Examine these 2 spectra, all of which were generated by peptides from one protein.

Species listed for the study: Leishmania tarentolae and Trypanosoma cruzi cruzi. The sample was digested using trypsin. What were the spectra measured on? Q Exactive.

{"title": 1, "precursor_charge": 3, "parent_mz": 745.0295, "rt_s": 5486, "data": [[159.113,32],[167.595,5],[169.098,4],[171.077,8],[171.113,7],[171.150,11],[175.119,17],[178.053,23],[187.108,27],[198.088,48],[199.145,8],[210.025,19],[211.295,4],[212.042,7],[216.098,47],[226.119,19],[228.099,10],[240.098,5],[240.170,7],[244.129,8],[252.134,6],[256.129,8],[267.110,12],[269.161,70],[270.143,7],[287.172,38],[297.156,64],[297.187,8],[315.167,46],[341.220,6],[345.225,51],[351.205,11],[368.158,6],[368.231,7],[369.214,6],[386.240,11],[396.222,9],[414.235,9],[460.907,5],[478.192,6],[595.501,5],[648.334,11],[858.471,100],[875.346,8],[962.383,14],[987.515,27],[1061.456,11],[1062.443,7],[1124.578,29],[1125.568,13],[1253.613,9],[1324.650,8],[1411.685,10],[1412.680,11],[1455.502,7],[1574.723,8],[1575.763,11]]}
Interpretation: AGSVVSSAYSAEHEPLTSDGLR (confidence 99%)
Explained peaks: {"y1": 175.119, "y3": 345.225, "y6": 648.334, "y8": 858.471, "y9": 987.515, "y10": 1124.578, "y11": 1253.613, "y12": 1324.650, "y13": 1411.685, "b3": 216.098, "b4": 315.167, "b5": 414.235, "b3-H2O": 198.088, "b4-H2O": 297.156, "b5-H2O": 396.222, "a4": 287.172, "a5": 386.240, "int SV-CO": 159.113, "int SV-H2O": 169.098, "int GL": 171.113, "int VV-CO": 171.150, "int SV": 187.108, "int VV": 199.145, "int GSV-H2O": 226.119, "int GSV": 244.129, "int EH": 267.110, "y13+i": 1412.680}

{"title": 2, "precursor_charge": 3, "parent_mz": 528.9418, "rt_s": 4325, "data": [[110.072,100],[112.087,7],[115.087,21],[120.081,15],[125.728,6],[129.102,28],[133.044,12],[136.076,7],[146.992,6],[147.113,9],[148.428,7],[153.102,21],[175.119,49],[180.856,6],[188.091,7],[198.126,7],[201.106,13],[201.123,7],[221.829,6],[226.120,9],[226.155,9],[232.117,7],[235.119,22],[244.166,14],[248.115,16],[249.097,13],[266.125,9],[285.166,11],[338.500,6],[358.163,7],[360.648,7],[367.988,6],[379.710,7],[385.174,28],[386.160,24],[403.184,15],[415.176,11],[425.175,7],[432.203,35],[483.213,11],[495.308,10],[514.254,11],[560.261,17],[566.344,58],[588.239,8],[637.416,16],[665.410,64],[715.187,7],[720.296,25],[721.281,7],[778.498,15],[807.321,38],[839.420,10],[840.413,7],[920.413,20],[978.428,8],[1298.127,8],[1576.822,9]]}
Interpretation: RQPLAVLSC[Carbamidomethyl]QPC[Carbamidomethyl]R (confidence 99%)
Explained peaks: {"y1": 175.119, "y3": 432.203, "y4": 560.261, "y5": 720.296, "y5^2": 360.648, "y6": 807.321, "y7": 920.413, "b2": 285.166, "b4": 495.308, "b5": 566.344, "b6": 665.410, "b7": 778.498, "y3-NH3": 415.176, "a6": 637.416, "immonium R-NH3": 112.087, "immonium C(cam)": 133.044}

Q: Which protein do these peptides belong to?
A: tRNA pseudouridine synthase A-like protein (LtaPh_1909300, A0A640KFM5, Leishmania tarentolae).

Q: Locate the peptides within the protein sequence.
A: RQPLAVLSCQPCR (400-412), AGSVVSSAYSAEHEPLTSDGLR (495-516).

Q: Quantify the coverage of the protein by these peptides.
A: 5% of the protein: 35 of 681 residues.